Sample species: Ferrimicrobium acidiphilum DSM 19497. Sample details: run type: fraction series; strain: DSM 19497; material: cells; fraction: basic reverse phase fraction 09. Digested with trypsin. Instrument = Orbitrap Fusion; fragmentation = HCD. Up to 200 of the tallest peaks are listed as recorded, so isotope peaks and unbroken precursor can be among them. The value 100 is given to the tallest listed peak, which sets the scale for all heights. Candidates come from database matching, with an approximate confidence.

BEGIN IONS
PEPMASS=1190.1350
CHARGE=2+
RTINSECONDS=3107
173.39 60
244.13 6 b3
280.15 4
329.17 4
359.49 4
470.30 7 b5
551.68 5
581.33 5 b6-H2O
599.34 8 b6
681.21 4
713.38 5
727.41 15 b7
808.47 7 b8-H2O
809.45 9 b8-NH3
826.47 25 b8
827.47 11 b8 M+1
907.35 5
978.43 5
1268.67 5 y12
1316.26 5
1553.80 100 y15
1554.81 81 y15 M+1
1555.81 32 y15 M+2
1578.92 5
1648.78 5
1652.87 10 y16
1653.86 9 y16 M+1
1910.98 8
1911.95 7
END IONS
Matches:
#1 TAALLEQVPGMTTAFFSILSPGK - 0.90
Modified residues: none; Calculated mass: 2378.2556 Da; Error: -0.1 ppm; Cleavages seen: 6 of 22; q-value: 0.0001; Precursor neutral mass: 2378.255 Da